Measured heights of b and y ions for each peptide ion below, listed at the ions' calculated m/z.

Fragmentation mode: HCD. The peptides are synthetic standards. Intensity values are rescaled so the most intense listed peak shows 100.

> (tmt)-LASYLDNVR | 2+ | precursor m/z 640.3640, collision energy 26
175.1190 33 y1
274.1874 4 y2
343.2543 29 b1
388.2303 100 y3
414.2914 18 b2
501.3234 9 b3
503.2572 2 y4
616.3413 5 y5
664.3867 16 b4
777.4708 12 b5
779.4046 6 y6
866.4366 19 y7
892.4977 95 b6
937.4738 42 y8
1006.5406 25 b7
1105.6091 21 b8

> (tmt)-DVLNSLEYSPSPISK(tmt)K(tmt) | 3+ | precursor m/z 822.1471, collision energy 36
345.1971 41 b1
367.2704 2 y2++
376.2757 46 y1
410.7865 13 y3++
444.2656 38 b2
515.8549 70 y5++
557.3496 39 b3
559.3709 8 y6++
607.8973 100 y7++
651.4133 41 y8++
671.3926 43 b4
732.9449 22 y9++
733.5336 6 y2
758.4246 74 b5
797.4662 13 y10++
820.5657 35 y3
854.0083 6 y11++
871.5087 36 b6
897.5243 8 y12++
933.6497 7 y4
954.5458 10 y13++
1000.5513 97 b7
1011.0878 6 y14++
1030.7025 61 y5
1045.0828 4 b15++
1117.7345 23 y6
1163.6146 33 b8
1214.7872 72 y7
1250.6466 31 b9
1301.8193 27 y8
1434.7314 5 b11
1464.8827 13 y9
1593.9252 6 y10

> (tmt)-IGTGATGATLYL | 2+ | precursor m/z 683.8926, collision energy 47
132.1019 9 y1
295.1652 17 y2
343.2543 64 b1
400.2757 24 b2
501.3234 39 b3
558.3448 100 b4
629.3820 79 b5
730.4297 41 b6
787.4511 75 b7
858.4882 50 b8
959.5359 14 b9

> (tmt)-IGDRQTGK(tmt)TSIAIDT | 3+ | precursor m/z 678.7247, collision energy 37
120.0655 44 y1
235.0925 56 y2
336.2055 50 b4++
343.2543 33 b1
348.1765 6 y3
400.2348 11 b5++
400.2757 6 b2
450.7587 6 b6++
515.3027 89 b3
539.3213 100 y8++
657.8983 6 b8++
671.4038 11 b4
708.4222 11 b9++
751.9382 56 b10++
760.4357 33 y12++
799.4623 17 b5
808.4802 67 b11++
843.9988 89 b12++
846.4599 22 y14++
900.5408 17 b13++
957.5315 6 b7
958.0543 17 b14++

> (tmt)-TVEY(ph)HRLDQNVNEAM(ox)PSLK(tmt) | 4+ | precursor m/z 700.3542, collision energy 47
331.2179 24 b1
337.2259 10 y4++
376.2757 90 y1
430.2863 14 b2
441.8814 16 b8+++
484.5676 13 b9+++
489.3598 48 y2
522.5819 16 b10+++
548.2629 15 b6++
555.6047 4 b11+++
559.3289 28 b3
576.3918 55 y3
604.8049 6 b7++
662.3184 61 b8++
673.4446 100 y4
726.3477 27 b9++
783.3692 55 b10++
802.3586 8 b4
832.9034 10 b11++
889.9249 13 b12++
954.4462 5 b13++

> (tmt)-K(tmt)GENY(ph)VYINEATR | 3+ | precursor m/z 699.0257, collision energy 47
175.1190 100 y1
276.1666 17 y2
294.2177 12 b1++
347.2037 40 y3
387.2497 37 b3++
444.2712 88 b4++
476.2463 15 y4
565.7860 51 b5++
587.4281 6 b1
590.2892 26 y5
615.3202 25 b6++
696.8519 10 b7++
703.3734 21 y6
866.4366 24 y7
887.5351 11 b4
965.5051 9 y8

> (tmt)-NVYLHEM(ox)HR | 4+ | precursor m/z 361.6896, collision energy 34
175.1190 20 y1
230.1103 1 y3++
312.1779 7 y2
344.2131 100 b1
363.1610 47 y5++
419.7031 13 y6++
443.2816 46 b2
459.2133 5 y3
501.2347 4 y7++
588.2559 16 y4
606.3448 5 b3
725.3148 4 y5

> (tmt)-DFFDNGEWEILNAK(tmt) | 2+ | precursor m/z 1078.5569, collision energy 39
345.1971 100 b1
376.2757 65 y1
447.3128 51 y2
492.2656 48 b2
561.3558 58 y3
639.3340 25 b3
674.4398 48 y4
754.3609 85 b4
787.5239 23 y5
868.4039 18 b5
916.5665 12 y6
925.4253 15 b6
1054.4679 45 b7
1102.6458 13 y7
1231.6884 3 y8
1240.5472 16 b8
1288.7098 6 y9
1369.5898 33 b9
1402.7528 7 y10
1482.6738 10 b10
1517.7798 2 y11
1595.7579 3 b11
1709.8009 2 b12

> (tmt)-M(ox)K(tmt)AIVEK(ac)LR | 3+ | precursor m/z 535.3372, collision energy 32
175.1190 100 y1
288.2030 5 y2
367.7354 13 b2++
377.2056 6 b1
403.2539 17 b3++
458.3085 32 y3
459.7960 51 b4++
509.3302 39 b5++
573.8515 50 b6++
587.3511 15 y4
614.4030 58 y8++
658.9042 55 b7++
686.4196 29 y5
715.4463 21 b8++
799.5036 13 y6
870.5407 15 y7